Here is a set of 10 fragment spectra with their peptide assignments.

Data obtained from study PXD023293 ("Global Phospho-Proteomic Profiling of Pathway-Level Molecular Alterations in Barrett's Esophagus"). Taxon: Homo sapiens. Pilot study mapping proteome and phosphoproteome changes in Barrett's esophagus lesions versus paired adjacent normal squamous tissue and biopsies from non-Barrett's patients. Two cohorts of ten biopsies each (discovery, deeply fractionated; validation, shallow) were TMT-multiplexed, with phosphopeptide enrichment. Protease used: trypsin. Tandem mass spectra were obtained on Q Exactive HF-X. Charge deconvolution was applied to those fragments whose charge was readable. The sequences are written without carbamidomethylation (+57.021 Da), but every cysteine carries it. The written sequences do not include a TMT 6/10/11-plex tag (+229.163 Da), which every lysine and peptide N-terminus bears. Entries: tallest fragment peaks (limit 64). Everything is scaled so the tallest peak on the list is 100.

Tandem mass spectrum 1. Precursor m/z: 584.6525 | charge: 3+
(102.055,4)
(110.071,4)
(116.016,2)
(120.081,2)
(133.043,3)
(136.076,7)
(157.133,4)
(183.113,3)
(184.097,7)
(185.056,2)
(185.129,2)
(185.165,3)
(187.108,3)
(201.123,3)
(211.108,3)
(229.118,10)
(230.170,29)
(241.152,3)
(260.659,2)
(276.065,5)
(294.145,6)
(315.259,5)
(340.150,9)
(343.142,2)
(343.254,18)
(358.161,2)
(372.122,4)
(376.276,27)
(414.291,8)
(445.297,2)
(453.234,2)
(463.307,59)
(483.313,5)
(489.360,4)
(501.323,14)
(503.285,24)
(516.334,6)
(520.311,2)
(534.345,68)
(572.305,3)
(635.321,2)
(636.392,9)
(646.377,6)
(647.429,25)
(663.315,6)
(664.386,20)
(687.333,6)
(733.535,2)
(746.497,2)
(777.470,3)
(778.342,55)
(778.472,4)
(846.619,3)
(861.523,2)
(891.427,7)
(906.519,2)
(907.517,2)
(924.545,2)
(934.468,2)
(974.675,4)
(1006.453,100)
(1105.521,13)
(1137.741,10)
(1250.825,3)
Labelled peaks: 376.276 -> y1 +K | 463.307 -> y2 +S | 534.345 -> y3 +A | 647.429 -> y4 +L | 746.497 -> y5 +V | 861.523 -> y6 +D | 343.254 -> b1 +I | 503.285 -> b2 +C | 663.315 -> b3 +C | 778.342 -> b4 +D | 891.427 -> b5 +L | 1006.453 -> b6 +D | 1105.521 -> b7 +V | 445.297 -> y2-H2O | 516.334 -> y3-H2O | 315.259 -> a1 | 635.321 -> a3 | 157.133 -> int. LA-CO | 185.129 -> int. LA | 201.123 -> int. DL-CO | 229.118 -> int. DL | 276.065 -> int. CD | 133.043 -> immonium C(cam) | 230.170 -> whole tag
Best hit: ICCDLDVLASK (near certain, 99%)
Matched intensity: 72%
Cleavages seen: 10 of 10
Protein: Propionyl-CoA carboxylase beta chain, mitochondrial (PCCB, P05166)
Order not fixed by the main ion series: none

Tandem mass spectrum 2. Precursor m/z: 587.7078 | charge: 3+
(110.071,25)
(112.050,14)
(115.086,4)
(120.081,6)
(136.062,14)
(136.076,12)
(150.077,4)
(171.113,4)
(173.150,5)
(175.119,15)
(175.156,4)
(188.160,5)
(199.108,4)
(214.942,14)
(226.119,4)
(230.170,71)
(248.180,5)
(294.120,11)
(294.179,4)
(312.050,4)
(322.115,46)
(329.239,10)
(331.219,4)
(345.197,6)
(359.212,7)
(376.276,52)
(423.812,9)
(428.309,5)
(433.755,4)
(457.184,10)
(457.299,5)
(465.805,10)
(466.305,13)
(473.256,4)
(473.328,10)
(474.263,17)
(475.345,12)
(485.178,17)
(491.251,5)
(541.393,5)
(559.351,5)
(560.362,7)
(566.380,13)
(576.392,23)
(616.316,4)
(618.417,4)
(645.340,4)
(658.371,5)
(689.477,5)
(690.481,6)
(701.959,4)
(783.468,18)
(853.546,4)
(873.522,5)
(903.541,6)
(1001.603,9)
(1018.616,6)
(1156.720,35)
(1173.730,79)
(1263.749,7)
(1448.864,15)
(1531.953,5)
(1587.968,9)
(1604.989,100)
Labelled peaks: 376.276 -> y1 +K | 423.812 -> y3++ +LK | 701.959 -> y8++ | 359.212 -> b1 +E | 616.316 -> b3 +QE | 331.219 -> a1 | 230.170 -> whole tag
Best hit: EQEVTVLKK (very likely, 90%)
Matched intensity: 18%
Cleavages seen: 4 of 8
Protein: Myosin-11 (MYH11, P35749)
Order not fixed by the main ion series: Q2-E3, V4-V6, L7-K8

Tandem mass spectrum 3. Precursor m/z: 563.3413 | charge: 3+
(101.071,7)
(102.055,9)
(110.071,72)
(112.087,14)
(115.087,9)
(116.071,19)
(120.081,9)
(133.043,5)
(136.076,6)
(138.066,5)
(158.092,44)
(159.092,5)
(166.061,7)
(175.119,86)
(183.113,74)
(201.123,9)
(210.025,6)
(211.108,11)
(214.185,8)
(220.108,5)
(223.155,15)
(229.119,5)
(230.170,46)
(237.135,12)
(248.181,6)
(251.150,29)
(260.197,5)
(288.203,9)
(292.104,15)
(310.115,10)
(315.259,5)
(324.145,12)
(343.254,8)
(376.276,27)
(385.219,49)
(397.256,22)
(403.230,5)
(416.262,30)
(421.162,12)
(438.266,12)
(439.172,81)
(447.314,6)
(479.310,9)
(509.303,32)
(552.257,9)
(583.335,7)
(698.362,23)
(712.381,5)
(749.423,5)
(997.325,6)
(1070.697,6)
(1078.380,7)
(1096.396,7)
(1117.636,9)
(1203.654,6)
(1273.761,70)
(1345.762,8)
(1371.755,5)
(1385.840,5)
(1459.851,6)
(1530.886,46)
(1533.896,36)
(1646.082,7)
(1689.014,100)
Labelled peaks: 175.119 -> y1 +R | 416.262 -> y3 +LQ | 1345.762 -> y9 | 343.254 -> b1 +I | 479.310 -> b4++ +QKE | 1070.697 -> b5 +L | 1385.840 -> b8 +SDL | 158.092 -> y1-NH3 | 315.259 -> a1 | 101.071 -> immonium Q | 102.055 -> immonium E | 112.087 -> immonium R-NH3 | 230.170 -> whole tag
Best hit: IQKELSDLQR (very likely, 90%) / LQKESDILQR (long shot, 10%)
Matched intensity: 22%
Cleavages seen: 6 of 9
Protein: Ubiquitin-conjugating enzyme E2 D1 (UBE2D1, P51668)
Order not fixed by the main ion series: Q2-E4, S6-D7

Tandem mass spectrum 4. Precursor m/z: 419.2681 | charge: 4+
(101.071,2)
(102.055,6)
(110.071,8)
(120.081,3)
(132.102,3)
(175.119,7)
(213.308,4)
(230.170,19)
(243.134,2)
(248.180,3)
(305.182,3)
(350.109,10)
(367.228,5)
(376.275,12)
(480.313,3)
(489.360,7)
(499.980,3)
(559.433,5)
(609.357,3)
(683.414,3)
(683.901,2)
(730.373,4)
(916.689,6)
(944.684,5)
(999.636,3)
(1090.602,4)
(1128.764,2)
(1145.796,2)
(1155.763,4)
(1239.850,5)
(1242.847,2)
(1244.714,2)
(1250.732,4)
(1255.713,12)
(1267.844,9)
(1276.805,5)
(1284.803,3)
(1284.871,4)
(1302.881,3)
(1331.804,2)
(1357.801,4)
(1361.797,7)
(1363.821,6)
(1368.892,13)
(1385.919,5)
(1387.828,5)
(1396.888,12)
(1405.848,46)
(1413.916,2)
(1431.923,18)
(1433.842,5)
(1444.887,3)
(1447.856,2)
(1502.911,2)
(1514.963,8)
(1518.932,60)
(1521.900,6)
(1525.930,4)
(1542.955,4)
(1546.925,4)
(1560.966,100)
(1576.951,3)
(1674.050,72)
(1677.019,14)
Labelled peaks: 132.102 -> y1 +L | 730.373 -> y6 | 944.684 -> b2 +KK | 1128.764 -> b4 +PS | 1284.871 -> b5 +R | 1413.916 -> b6 +E | 1542.955 -> b7 +E | 243.134 -> y2-H2O | 1267.844 -> b5-NH3 | 1396.888 -> b6-NH3 | 1525.930 -> b7-NH3 | 559.433 -> a1 | 916.689 -> a2 | 1385.919 -> a6 | 1514.963 -> a7 | 1674.050 -> p | 102.055 -> immonium E | 230.170 -> whole tag
Best hit: KKPSREEL (very likely, 90%)
Matched intensity: 29%
Cleavages seen: 5 of 7
Protein: Protein O-glucosyltransferase 3 (POGLUT3, Q7Z4H8)
Order not fixed by the main ion series: K1-K2, P3-S4

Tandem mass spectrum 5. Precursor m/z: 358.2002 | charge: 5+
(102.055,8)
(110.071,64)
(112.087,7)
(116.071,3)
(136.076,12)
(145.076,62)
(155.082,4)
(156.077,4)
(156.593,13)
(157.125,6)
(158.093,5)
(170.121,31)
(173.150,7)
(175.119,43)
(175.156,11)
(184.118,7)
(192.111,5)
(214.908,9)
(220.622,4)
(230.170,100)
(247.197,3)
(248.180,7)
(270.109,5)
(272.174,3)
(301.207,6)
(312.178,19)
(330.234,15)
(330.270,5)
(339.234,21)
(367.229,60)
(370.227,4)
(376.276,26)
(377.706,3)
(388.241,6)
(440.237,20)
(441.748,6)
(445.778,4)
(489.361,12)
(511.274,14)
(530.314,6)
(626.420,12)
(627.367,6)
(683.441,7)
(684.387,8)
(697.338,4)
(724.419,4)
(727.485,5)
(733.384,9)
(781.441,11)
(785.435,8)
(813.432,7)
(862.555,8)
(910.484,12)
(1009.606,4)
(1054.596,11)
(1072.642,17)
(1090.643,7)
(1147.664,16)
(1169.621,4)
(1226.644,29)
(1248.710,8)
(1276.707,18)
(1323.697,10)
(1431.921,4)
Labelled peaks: 175.119 -> y1 +R | 312.178 -> y2 +H | 156.593 -> y2++ | 192.111 -> y3++ +A | 440.237 -> y4 +G | 220.622 -> y4++ | 511.274 -> y5 +A | 697.338 -> y7 +GE | 1054.596 -> y8 +K | 1169.621 -> y9 +D | 1226.644 -> y10 +G | 1323.697 -> y11 +P | 367.229 -> b1 +H | 184.118 -> b1++ | 733.384 -> b5 | 1090.643 -> b6 +K | 1147.664 -> b7 +G | 1276.707 -> b8 +E | 158.093 -> y1-NH3 | 339.234 -> a1 | 1248.710 -> a8 | 155.082 -> int. PG | 270.109 -> int. PGD | 530.314 -> int. GDK | 627.367 -> int. PGDK | 684.387 -> int. PGDKG | 724.419 -> int. PPGDK | 781.441 -> int. PPGDKG | 813.432 -> int. PGDKGE | 102.055 -> immonium E | 110.071 -> immonium H | 112.087 -> immonium R-NH3 | 230.170 -> whole tag
Best hit: HPPGDKGEAGAHR (near certain, 99%)
Matched intensity: 63%
Cleavages seen: 12 of 12
Protein: CBP80/20-dependent translation initiation factor (CTIF, O43310)
Order not fixed by the main ion series: none

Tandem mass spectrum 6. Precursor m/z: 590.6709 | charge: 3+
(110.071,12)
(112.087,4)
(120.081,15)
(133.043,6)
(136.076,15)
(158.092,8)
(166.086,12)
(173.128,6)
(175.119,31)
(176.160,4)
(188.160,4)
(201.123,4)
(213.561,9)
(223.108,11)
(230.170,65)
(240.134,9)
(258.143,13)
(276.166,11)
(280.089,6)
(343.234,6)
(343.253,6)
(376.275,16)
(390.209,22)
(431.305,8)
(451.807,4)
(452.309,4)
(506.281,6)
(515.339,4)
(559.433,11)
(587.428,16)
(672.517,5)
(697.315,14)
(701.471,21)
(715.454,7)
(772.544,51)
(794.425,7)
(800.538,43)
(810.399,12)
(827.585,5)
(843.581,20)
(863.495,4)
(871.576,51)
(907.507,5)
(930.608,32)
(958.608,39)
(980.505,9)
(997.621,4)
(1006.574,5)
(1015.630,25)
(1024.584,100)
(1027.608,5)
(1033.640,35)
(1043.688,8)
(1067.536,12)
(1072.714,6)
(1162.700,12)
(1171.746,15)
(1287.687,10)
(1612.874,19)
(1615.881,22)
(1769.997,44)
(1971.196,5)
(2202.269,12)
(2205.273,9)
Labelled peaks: 175.119 -> y1 +R | 587.428 -> b1 +K | 930.608 -> b4 +ITE | 1043.688 -> b5 +I | 1171.746 -> b6 +Q | 158.092 -> y1-NH3 | 559.433 -> a1 | 672.517 -> a2 | 1769.997 -> p | 112.087 -> immonium R-NH3 | 133.043 -> immonium C(cam) | 136.076 -> immonium Y | 230.170 -> whole tag
Best hit: KITEIQYTCR (very likely, 90%)
Matched intensity: 25%
Cleavages seen: 5 of 9
Protein: Isoform 3 of Dystonin (DST, Q03001-3)
Order not fixed by the main ion series: I2-E4, Y7-C9

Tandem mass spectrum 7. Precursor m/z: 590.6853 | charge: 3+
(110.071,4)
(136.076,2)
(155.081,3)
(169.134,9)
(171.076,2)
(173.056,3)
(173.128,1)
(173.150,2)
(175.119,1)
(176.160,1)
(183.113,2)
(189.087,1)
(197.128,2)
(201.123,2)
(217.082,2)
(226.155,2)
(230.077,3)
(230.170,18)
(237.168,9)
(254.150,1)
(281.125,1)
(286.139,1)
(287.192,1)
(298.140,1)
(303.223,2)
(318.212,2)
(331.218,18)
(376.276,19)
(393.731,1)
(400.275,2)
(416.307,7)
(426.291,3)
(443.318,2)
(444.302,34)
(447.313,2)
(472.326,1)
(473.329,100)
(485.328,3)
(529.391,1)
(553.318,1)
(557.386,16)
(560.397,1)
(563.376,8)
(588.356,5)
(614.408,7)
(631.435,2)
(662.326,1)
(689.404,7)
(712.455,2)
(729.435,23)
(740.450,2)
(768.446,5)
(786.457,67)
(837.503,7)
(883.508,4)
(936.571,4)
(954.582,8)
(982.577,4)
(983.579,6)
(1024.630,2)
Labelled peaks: 376.276 -> y1 +K | 473.329 -> y2 +P | 237.168 -> y2++ | 588.356 -> y3 +D | 689.404 -> y4 +T | 331.218 -> b1 +T | 444.302 -> b2 +L | 557.386 -> b3 +L | 614.408 -> b4 +G | 729.435 -> b5 +D | 786.457 -> b6 +G | 883.508 -> b7 +P | 982.577 -> b8 +V | 426.291 -> b2-H2O | 768.446 -> b6-H2O | 303.223 -> a1 | 416.307 -> a2 | 529.391 -> a3 | 954.582 -> a8 | 155.081 -> int. GP | 169.134 -> int. PV-CO | 173.056 -> int. GD | 173.128 -> int. VT-CO | 183.113 -> int. VT-H2O | 189.087 -> int. TD-CO | 197.128 -> int. PV | 201.123 -> int. VT | 217.082 -> int. TD | 230.077 -> int. GDG | 254.150 -> int. GPV | 286.139 -> int. LGD | 230.170 -> whole tag
Best hit: TLLGDGPVVTDPK (near certain, 99%)
Matched intensity: 85%
Cleavages seen: 12 of 12
Protein: Rho GDP-dissociation inhibitor 2 (ARHGDIB, P52566)
Order not fixed by the main ion series: none

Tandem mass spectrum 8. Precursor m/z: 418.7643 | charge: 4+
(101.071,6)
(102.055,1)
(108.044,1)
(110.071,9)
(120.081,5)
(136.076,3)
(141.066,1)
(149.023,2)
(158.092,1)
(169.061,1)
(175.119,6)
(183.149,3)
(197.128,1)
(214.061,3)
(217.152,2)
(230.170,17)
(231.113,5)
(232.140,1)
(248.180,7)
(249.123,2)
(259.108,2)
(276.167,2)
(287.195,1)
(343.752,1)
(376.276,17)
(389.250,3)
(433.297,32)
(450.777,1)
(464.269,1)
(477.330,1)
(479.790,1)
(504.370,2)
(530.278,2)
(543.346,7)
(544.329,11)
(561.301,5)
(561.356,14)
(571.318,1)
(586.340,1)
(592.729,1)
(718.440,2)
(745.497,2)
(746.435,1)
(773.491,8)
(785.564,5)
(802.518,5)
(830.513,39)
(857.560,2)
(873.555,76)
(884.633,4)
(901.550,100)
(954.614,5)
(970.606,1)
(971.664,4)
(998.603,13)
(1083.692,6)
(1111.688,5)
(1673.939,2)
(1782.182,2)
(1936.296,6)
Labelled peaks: 376.276 -> y1 +K | 433.297 -> y2 +G | 217.152 -> y2++ | 561.356 -> y3 +Q | 773.491 -> b3 +KGE | 830.513 -> b4 +G | 901.550 -> b5 +A | 998.603 -> b6 +P | 1111.688 -> b7 +I | 543.346 -> y3-H2O | 544.329 -> y3-NH3 | 745.497 -> a3 | 802.518 -> a4 | 873.555 -> a5 | 970.606 -> a6 | 1083.692 -> a7 | 101.071 -> immonium Q | 102.055 -> immonium E | 230.170 -> whole tag
Best hit: KGEGAPIQGK (near certain, 99%)
Matched intensity: 77%
Cleavages seen: 7 of 9
Protein: Ribosome-binding protein 1 (RRBP1, Q9P2E9)
Order not fixed by the main ion series: K1-E3

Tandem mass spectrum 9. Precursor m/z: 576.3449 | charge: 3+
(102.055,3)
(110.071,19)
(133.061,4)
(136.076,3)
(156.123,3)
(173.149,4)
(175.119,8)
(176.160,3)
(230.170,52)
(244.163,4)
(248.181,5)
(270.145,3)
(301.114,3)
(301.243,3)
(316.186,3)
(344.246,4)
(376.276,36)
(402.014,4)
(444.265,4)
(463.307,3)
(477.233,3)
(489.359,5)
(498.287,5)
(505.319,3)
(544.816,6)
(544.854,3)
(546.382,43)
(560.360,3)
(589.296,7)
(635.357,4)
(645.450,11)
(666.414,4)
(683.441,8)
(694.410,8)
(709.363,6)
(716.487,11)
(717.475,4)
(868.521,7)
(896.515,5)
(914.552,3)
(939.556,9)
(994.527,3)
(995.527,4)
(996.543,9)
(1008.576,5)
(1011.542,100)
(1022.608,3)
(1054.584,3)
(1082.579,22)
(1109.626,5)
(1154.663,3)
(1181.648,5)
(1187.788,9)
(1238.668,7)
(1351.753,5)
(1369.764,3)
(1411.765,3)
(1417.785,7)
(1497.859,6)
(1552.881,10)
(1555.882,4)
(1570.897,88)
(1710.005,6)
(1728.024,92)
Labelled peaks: 376.276 -> y1 +K | 489.359 -> y2 +L | 546.382 -> y3 +G | 645.450 -> y4 +V | 716.487 -> y5 +A | 896.515 -> b6 | 1011.542 -> b7 +D | 1082.579 -> b8 +A | 1181.648 -> b9 +V | 1238.668 -> b10 +G | 1351.753 -> b11 +L | 498.287 -> b2-NH3 | 694.410 -> b4-NH3 | 868.521 -> a6 | 1054.584 -> a8 | 301.114 -> int. GQD | 102.055 -> immonium E | 230.170 -> whole tag
Best hit: REPVGQDAVGLK (near certain, 99%)
Matched intensity: 45%
Cleavages seen: 6 of 11
Protein: Neurogenic locus notch homolog protein 2 (NOTCH2, Q04721)
Order not fixed by the main ion series: R1-Q6

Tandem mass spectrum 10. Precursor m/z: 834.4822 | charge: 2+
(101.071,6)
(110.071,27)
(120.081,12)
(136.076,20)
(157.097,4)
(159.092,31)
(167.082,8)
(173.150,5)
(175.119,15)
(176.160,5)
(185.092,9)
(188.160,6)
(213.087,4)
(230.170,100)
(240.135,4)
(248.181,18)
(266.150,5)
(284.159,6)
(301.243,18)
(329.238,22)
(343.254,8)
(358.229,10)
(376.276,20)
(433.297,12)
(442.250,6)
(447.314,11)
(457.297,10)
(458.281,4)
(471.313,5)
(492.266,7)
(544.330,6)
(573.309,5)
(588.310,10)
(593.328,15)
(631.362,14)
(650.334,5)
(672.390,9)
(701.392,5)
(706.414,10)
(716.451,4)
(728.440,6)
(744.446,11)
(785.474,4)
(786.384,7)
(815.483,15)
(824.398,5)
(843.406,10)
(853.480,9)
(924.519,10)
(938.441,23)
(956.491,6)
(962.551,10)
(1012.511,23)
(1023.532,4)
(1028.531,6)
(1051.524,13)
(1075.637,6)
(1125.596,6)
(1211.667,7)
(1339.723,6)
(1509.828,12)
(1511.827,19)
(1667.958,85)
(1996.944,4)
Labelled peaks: 376.276 -> y1 +K | 433.297 -> y2 +G | 593.328 -> y3 +C | 706.414 -> y4 +L | 853.480 -> y5 +F | 924.519 -> y6 +A | 1211.667 -> y9 +SSI | 1339.723 -> y10 +Q | 329.238 -> b1 +V | 457.297 -> b2 +Q | 544.330 -> b3 +S | 631.362 -> b4 +S | 744.446 -> b5 +I | 815.483 -> b6 +A | 962.551 -> b7 +F | 1075.637 -> b8 +L | 301.243 -> a1 | 716.451 -> a5 | 1667.958 -> p | 101.071 -> immonium Q | 120.081 -> immonium F | 230.170 -> whole tag
Best hit: VQSSIAFLCGK (near certain, 99%)
Matched intensity: 51%
Cleavages seen: 10 of 10
Protein: Cation-independent mannose-6-phosphate receptor (IGF2R, P11717)
Order not fixed by the main ion series: none